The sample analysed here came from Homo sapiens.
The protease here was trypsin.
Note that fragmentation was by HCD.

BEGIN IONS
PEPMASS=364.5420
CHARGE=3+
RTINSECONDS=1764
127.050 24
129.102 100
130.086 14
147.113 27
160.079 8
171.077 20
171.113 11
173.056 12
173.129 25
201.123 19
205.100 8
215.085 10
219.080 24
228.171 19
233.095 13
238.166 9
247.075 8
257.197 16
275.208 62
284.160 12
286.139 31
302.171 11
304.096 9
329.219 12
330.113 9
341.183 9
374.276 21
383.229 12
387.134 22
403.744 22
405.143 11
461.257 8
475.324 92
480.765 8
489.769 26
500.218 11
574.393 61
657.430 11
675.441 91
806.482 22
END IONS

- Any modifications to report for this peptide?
  Yes. What should be reported: deamidation on N3.

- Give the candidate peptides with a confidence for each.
  LGN[+0.9840]MTVTVKK (secure, 99%)

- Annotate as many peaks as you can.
  y1-H2O at 129.102 | y1-NH3 at 130.086 | y1 at 147.113 | b2 at 171.113 | int(GN[+0.9840]) at 173.056 | int(TV-CO) at 173.129 | int(TV) at 201.123 | int(MT-CO) at 205.100 | int(MT-H2O) at 215.085 | int(N[+0.9840]M-CO) at 219.080 | int(VK) at 228.171 | int(MT) at 233.095 | y4^2 at 238.166 | int(N[+0.9840]M) at 247.075 | y2-H2O at 257.197 | y2 at 275.208 | int(TVT-H2O) at 284.160 | b3 at 286.139 | int(TVT) at 302.171 | int(GN[+0.9840]M) at 304.096 | y6-H2O^2 at 329.219 | y3 at 374.276 | y7^2 at 403.744 | int(GN[+0.9840]MT) at 405.143 | y8^2 at 461.257 | y4 at 475.324 | y9-H2O^2 at 480.765 | y9^2 at 489.769 | b5-H2O at 500.218 | y5 at 574.393 | y6-H2O at 657.430 | y6 at 675.441 | y7 at 806.482

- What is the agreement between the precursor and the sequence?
  Against the calculated m/z of 364.5425, the error is -1.3 ppm.

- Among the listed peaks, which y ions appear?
  y1, y2, y3, y4, y5, y6, y7, y8 and y9.

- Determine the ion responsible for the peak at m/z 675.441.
  The ion observed at m/z 675.441 is y6. It represents the last 6 residues (TVTVKK), charge 1+.

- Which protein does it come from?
  Uronyl 2-sulfotransferase (UST, Q9Y2C2), residues 317 to 326.